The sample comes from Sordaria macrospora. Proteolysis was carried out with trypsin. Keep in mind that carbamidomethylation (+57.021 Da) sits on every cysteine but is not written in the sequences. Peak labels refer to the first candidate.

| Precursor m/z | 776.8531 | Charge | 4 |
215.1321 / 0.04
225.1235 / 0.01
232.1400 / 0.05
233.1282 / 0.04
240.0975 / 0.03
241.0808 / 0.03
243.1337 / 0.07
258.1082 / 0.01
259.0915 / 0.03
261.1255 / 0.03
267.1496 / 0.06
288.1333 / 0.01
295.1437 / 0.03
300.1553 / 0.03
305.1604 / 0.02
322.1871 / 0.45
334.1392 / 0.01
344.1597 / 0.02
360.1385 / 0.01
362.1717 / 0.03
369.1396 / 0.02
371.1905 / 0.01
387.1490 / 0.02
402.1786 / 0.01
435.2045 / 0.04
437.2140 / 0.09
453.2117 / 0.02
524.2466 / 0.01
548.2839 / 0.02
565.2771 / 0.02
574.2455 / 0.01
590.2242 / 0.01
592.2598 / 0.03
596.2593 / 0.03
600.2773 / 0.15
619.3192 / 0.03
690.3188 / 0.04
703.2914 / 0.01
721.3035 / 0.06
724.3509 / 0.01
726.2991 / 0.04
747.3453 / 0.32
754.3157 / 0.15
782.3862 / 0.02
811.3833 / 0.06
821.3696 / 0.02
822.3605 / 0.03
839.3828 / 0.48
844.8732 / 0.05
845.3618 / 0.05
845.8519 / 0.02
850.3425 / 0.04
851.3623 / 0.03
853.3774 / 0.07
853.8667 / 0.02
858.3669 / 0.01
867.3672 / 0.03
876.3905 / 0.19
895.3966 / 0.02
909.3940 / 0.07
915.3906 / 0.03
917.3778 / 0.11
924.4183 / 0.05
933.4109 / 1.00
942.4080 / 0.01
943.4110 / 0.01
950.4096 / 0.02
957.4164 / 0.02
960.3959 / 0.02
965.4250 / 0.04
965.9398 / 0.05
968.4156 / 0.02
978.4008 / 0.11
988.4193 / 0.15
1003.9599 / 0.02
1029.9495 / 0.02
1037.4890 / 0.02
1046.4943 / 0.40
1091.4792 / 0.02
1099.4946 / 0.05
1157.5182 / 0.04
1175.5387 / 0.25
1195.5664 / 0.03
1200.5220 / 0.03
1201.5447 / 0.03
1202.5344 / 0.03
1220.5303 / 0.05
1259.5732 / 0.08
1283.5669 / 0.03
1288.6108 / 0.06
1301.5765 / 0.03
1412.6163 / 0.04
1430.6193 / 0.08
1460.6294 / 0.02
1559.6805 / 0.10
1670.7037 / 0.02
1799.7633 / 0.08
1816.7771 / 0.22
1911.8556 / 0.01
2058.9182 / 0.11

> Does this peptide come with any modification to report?
None to report.

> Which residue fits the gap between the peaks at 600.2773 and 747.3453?
Difference 147.0680, in line with phenylalanine (F) (residue mass 147.0684).

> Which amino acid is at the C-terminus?
R, that is, arginine.

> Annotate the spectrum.
m/z 225.1235: internal LE-H2O
m/z 233.1282: internal PY-CO
m/z 240.0975: internal EQ-H2O
m/z 241.0808: internal EE-H2O
m/z 243.1337: internal LE
m/z 258.1082: internal EQ
m/z 259.0915: internal EE
m/z 261.1255: internal PY
m/z 300.1553: internal EIG
m/z 305.1604: y2-NH3
m/z 322.1871: y2
m/z 334.1392: internal GEF
m/z 344.1597: internal PYT-H2O
m/z 360.1385: internal TEE
m/z 362.1717: internal PYT
m/z 369.1396: internal EEQ-H2O
m/z 371.1905: internal EQL
m/z 387.1490: internal EEQ
m/z 402.1786: internal CQI
m/z 437.2140: y3
m/z 592.2598: b10-NH3²⁺
m/z 600.2773: y4
m/z 721.3035: internal PYTTEE
m/z 726.2991: b6
m/z 747.3453: y5
m/z 811.3833: a7
m/z 821.3696: b7-H2O
m/z 822.3605: b7-NH3
m/z 839.3828: b7
m/z 844.8732: b14²⁺
m/z 858.3669: y6-H2O
m/z 876.3905: y6
m/z 915.3906: y7-H2O
m/z 933.4109: y7
m/z 965.4250: b16²⁺
m/z 1029.9495: b17²⁺
m/z 1046.4943: y8
m/z 1099.4946: b9
m/z 1157.5182: y9-H2O
m/z 1175.5387: y9
m/z 1288.6108: y10
m/z 1412.6163: b12-H2O
m/z 1430.6193: b12
m/z 1559.6805: b13
m/z 1670.7037: b14-H2O
m/z 1799.7633: b15-NH3
m/z 1816.7771: b15
m/z 1911.8556: b16-H2O
m/z 2058.9182: b17

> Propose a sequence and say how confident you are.
#1 DKGHCQIPYTTEEEQLEIGEFYDFR (high, 99%)